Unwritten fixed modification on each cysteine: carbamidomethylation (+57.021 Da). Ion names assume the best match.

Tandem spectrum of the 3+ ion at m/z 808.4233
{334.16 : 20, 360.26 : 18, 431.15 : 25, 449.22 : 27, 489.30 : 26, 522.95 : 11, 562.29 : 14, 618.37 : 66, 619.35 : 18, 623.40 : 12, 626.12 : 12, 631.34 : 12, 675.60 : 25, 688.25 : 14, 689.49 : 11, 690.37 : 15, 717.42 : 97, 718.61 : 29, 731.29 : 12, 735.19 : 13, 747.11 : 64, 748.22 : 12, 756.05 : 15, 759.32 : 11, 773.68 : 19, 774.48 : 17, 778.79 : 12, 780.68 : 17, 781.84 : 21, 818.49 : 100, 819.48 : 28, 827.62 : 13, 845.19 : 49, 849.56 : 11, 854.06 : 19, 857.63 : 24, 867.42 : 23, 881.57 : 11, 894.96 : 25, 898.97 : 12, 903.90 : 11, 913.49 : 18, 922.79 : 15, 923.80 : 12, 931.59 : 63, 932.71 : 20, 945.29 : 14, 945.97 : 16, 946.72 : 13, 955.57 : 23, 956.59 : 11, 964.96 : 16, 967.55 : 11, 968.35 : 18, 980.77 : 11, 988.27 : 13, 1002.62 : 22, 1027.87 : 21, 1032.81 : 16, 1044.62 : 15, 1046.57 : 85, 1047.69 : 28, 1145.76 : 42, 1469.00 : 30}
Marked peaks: y_3 at 360.26, y_4 at 489.30, y_5 at 618.37, y_6 at 717.42, y_7 at 818.49, y_8 at 931.59, y_9 at 1046.57, y_10 at 1145.76, y_13 at 1469.00, y_13++ at 735.19, y_15++ at 867.42, y_17++ at 988.27, b_3 at 334.16, b_4 at 449.22, b_5 at 562.29, b_6 at 690.37, b_8 at 955.57, b_13++ at 747.11, b_15++ at 854.06, b_16++ at 903.90, b_17++ at 968.35, b_18++ at 1032.81, b_4-H2O at 431.15, b_15-H2O++ at 845.19, y_5 isotope at 619.35, y_6 isotope at 718.61, y_7 isotope at 819.48, y_8 isotope at 932.71, b_8 isotope at 956.59, y_9 isotope at 1047.69
Peptide call: (fo)-SFADLQHKPLLVDLTVEEGQR (prob. 85%)
Calculated monoisotopic mass: 2422.2492 Da | Precursor mass error: -0.5 ppm | Explained intensity: 66% | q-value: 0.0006 | Observed mass: 2422.248 Da | Residues whose order the peaks leave open: S1-A3, H7-K8, P9-L11, G19-R21

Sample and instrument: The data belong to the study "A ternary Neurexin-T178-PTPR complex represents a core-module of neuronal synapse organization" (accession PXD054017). The study's record names Mus musculus and Rattus norvegicus. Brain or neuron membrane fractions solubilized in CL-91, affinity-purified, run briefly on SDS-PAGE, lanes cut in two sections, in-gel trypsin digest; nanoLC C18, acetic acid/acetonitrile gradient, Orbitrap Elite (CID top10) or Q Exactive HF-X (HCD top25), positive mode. Sample details: material: brain membrane fraction; treatment: affinity purification with anti-RTN4R; method: Orbitrap Elite, CID top10. enzyme=trypsin. Fragment masses are of low resolution, good to about 0.5 m/z.